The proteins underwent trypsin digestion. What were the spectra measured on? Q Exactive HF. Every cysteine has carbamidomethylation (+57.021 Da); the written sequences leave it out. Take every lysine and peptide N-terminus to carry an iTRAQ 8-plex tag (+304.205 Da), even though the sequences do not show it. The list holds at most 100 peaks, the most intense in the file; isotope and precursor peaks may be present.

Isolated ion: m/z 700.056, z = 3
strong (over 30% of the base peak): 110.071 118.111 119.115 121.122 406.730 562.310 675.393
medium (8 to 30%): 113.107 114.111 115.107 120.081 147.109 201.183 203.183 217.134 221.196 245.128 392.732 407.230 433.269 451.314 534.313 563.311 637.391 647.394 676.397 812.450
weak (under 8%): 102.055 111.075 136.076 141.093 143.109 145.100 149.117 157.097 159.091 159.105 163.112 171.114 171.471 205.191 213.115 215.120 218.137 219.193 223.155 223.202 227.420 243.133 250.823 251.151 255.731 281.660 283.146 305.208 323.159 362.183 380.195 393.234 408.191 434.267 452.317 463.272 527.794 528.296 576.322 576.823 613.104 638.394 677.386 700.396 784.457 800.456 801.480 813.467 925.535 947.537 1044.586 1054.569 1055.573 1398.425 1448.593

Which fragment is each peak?
451.314 y1 +K | 637.391 y2 +W | 800.456 y3 +Y | 947.537 y4 +F | 1044.586 y5 +P | 433.269 b1 +Q | 562.310 b2 +E | 675.393 b3 +L | 812.450 b4 +H | 406.730 b4(2+) | 925.535 b5 +L | 463.272 b5(2+) | 1054.569 b6 +E | 527.794 b6(2+) | 576.322 b7(2+) +P | 534.313 a2 | 647.394 a3 | 784.457 a4 | 217.134 internal PF-CO | 243.133 internal EL | 245.128 internal PF | 408.191 internal PFY | 102.055 E immonium | 110.071 H immonium | 136.076 Y immonium | 159.091 W immonium | 113.107 tag reporter | 114.111 tag reporter | 115.107 tag reporter | 118.111 tag reporter | 119.115 tag reporter | 121.122 tag reporter | 111.075 H immonium+i | 218.137 internal PF-CO+i | 407.230 b4(2+)+i | 452.317 y1+i | 528.296 b6(2+)+i | 563.311 b2+i | 576.823 b7(2+)+i | 638.394 y2+i | 676.397 b3+i | 1055.573 b6+i

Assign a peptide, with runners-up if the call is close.
QELHLEPFYWK
ID confidence: 99%

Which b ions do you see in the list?
b1, b2, b3, b4, b5, b6 and b7.